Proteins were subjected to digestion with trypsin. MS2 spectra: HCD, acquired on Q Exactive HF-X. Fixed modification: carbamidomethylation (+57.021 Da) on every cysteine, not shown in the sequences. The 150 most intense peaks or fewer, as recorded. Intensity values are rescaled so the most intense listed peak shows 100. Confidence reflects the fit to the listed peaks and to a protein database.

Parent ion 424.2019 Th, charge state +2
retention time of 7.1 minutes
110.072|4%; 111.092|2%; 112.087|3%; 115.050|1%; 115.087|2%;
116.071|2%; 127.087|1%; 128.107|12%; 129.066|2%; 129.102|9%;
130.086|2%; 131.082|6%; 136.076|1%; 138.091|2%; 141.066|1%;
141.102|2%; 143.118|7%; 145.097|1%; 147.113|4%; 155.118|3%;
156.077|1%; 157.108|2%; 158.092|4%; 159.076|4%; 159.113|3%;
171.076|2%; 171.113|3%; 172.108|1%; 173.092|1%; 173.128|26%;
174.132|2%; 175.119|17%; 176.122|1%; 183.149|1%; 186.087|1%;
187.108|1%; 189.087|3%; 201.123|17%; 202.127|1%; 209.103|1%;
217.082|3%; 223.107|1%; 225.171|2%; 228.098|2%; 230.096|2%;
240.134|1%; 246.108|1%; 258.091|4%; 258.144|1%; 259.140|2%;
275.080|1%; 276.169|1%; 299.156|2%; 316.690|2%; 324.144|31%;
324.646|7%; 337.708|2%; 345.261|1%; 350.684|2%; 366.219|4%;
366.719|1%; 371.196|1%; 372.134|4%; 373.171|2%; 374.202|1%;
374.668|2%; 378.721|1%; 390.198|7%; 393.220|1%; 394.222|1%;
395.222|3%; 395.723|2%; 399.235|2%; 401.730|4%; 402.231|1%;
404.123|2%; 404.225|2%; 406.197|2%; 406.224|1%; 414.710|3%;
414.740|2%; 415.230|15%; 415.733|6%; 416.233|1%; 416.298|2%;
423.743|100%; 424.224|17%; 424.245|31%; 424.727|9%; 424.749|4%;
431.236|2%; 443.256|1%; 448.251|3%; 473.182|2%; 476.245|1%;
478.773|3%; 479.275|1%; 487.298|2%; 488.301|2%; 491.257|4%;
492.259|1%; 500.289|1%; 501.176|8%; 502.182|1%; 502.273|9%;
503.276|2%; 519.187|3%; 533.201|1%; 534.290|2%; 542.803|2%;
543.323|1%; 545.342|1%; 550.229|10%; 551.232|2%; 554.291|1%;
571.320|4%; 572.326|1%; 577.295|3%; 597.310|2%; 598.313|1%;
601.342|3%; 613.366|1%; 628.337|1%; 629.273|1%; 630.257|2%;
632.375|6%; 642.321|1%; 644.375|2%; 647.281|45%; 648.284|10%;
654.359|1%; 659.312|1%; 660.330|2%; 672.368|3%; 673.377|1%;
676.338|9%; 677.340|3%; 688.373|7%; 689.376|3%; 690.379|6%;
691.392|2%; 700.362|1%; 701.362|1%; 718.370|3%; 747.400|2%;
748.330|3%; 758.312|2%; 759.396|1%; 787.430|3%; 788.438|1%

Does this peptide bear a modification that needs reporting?
No modifications to list.

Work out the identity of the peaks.
147.11: y1 +K, 390.20: y3 +NE, 550.23: y4 +C, 647.28: y5 +P, 324.14: y5++, 748.33: y6 +T, 374.67: y6++, 201.12: b2 +VT, 129.10: y1-H2O, 130.09: y1-NH3, 258.14: y2-H2O, 373.17: y3-NH3, 533.20: y4-NH3, 629.27: y5-H2O, 630.26: y5-NH3, 173.13: a2, 372.13: int PCN, 404.12: int CNE, 473.18: int TPCN, 501.18: int PCNE, 174.13: a2 13C, 202.13: b2 13C, 324.65: y5++ 13C, 502.18: int PCNE 13C, 551.23: y4 13C, 648.28: y5 13C

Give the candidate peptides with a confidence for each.
1) VTPCNEK 99%

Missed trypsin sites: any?
None were missed.

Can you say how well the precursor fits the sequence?
Theoretical m/z = 424.2026, thus error = -1.5 ppm.

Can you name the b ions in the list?
b2.